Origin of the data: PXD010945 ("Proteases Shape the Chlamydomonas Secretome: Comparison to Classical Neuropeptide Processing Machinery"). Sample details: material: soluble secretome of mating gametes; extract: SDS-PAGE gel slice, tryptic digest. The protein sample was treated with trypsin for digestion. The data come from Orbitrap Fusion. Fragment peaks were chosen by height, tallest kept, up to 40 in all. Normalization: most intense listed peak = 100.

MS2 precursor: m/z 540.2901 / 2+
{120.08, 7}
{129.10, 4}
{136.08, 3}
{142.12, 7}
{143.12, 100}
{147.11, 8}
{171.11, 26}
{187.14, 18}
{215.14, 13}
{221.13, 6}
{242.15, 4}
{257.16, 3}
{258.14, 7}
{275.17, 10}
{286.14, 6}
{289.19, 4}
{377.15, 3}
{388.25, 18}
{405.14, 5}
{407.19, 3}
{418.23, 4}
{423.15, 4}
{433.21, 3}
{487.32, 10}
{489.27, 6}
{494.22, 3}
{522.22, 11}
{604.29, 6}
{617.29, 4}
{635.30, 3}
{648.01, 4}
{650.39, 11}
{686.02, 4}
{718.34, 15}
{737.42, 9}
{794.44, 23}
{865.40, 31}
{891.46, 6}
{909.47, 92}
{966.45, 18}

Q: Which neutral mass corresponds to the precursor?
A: The m/z less the proton mass (1.00728), all multiplied by 2, is 1078.566 Da.

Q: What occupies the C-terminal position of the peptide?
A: Lysine (K).

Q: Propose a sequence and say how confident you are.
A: AVDGSYVLQK
Match probability: 99%
Lower-ranked matches: n/a

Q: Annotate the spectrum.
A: 143.12 a2, 909.47 y8, 171.11 b2, 794.44 y7, 388.25 y3, 650.39 y5, 487.32 y4, 275.17 y2, 737.42 y6, 147.11 y1, 258.14 a3, 891.46 y8-H2O, 286.14 b3, 129.10 y1-H2O, 423.15 internal DGSY, 242.15 internal LQ, 257.16 y2-H2O, 407.19 internal GSYV, 136.08 Y immonium